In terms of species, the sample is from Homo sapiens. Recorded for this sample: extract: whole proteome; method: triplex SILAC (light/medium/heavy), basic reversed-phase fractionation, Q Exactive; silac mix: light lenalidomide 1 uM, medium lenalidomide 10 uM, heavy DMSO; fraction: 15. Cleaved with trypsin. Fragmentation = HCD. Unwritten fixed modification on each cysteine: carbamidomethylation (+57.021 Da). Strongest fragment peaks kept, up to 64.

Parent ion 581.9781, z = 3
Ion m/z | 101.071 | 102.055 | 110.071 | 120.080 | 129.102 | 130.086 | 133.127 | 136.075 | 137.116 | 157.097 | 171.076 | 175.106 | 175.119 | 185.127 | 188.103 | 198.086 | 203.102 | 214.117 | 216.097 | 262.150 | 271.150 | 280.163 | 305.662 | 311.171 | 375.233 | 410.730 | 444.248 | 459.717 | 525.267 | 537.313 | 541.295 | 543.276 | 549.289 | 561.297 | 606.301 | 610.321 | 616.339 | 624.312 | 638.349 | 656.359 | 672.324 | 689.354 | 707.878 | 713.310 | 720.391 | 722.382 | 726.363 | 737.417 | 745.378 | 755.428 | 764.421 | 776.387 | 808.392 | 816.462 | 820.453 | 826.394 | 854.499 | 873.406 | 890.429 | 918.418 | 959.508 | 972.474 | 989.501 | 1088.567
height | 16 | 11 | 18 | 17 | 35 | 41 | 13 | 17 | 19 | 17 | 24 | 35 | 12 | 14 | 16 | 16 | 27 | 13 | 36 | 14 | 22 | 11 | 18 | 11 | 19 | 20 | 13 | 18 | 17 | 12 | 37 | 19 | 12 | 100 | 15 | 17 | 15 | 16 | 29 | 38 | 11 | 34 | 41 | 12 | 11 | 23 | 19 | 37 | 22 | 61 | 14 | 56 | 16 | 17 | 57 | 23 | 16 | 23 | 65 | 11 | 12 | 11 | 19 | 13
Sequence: EGKEVLVVNSQGEISR (very strong)
Molecular formula: C73H126N22O27
Monoisotopic mass: 1742.9163 Da
Intensity explained: 47%
Cleavages seen: 10 of 15
Measured neutral mass: 1742.912 Da
Marked peaks: y5 at 561.30, y8 at 890.43, b7 at 755.43, y7 at 776.39, b6 at 656.36, b7-H2O at 737.42, internal SQ at 216.10, y6 at 689.35, b6-H2O at 638.35, y8-NH3 at 873.41, y9 at 989.50, y3 at 375.23, b5 at 543.28, b5-H2O at 525.27, b8 at 854.50, imm Q at 101.07, internal SQ-H2O at 198.09, internal SQ-CO at 188.10, y2 at 262.15, internal VN at 214.12, y10 at 1088.57, y1 at 175.12, y9-NH3 at 972.47, y6-NH3 at 672.32, a1 at 102.06